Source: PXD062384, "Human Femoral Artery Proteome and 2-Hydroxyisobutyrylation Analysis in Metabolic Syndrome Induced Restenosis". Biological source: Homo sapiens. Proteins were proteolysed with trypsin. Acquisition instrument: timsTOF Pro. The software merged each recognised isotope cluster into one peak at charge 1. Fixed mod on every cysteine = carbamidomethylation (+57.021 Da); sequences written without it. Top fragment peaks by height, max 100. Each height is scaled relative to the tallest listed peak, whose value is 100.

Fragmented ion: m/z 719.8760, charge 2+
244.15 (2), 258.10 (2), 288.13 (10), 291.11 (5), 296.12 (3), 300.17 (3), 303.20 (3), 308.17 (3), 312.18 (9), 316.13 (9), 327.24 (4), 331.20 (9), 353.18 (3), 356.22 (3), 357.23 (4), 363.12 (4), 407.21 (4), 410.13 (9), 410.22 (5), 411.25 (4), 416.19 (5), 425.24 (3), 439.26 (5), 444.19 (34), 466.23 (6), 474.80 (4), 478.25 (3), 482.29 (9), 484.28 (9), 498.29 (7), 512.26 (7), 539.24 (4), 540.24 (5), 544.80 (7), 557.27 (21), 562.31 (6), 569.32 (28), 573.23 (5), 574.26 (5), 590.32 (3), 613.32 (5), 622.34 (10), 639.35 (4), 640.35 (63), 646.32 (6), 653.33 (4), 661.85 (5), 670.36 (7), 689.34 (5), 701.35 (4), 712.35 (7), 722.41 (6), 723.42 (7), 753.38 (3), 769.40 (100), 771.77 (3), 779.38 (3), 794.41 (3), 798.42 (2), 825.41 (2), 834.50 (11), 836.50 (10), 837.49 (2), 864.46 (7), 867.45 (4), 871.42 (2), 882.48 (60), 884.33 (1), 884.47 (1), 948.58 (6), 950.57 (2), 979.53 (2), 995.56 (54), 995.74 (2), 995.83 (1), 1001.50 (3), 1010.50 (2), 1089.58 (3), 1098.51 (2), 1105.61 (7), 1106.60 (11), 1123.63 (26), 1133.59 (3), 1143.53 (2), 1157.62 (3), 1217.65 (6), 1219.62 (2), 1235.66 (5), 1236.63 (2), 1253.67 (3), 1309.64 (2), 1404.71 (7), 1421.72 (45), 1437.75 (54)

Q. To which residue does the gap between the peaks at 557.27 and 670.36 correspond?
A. Difference 113.09, in line with leucine or isoleucine (L/I) (residue mass 113.08).

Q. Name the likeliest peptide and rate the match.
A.
  WEQLLEASAVHR (very high, 99%)

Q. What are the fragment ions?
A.
288.13,a2
312.18,y2
316.13,b2
356.22,int LLE
411.25,y3
416.19,a3
444.19,b3
482.29,y4
484.28,int EQLL
498.29,y9 2+
540.24,b4-NH3
557.27,b4
562.31,y10 2+
569.32,y5
622.34,y6-H2O
640.35,y6
653.33,b5-NH3
670.36,b5
769.40,y7
864.46,y8-H2O
882.48,y8
995.56,y9
1010.50,b9-H2O
1105.61,y10-H2O
1106.60,y10-NH3
1123.63,y10

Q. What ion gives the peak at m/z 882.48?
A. The identity of the m/z 882.48 peak is y8: the last 8 residues (LEASAVHR), charge 1+.

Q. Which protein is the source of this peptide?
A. Spectrin alpha chain, erythrocytic 1 (SPTA1, P02549), residues 2017 to 2028.

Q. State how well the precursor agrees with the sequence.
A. The error is +0.7 ppm, given a calculated m/z of 719.8755.